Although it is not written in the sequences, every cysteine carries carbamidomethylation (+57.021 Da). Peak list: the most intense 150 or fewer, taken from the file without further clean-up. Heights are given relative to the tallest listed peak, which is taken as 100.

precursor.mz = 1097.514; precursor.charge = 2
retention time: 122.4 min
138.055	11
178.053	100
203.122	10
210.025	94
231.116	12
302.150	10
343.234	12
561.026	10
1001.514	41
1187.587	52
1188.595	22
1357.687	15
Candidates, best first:
#1 VMAENEYGIGEPTETTEPVK | 0.90
Matched intensity: 45%
Bond coverage: 6 of 19
From protein: Titin (TTN, Q8WZ42)
Precursor neutral mass: 2193.013 Da
Residues whose order the peaks leave open: V1-M2, E4-Y7, G8-I9, G10-E11, P12-E17, P18-K20
Ions assigned: y11 at 1187.587, y9 at 1001.514, y11 13C at 1188.595, y13 at 1357.687, y3 at 343.234, b2 at 231.116, a2 at 203.122, b3 at 302.150

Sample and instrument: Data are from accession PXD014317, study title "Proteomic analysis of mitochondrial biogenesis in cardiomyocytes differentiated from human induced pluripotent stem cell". Species in the dataset: Homo sapiens and Mus musculus. Conditions of this sample: material: iPSC-derived cardiomyocytes; time: day 105 of differentiation; extract: mitochondria-enriched protein extract. Proteolysis: trypsin. The measurements were made on Q Exactive.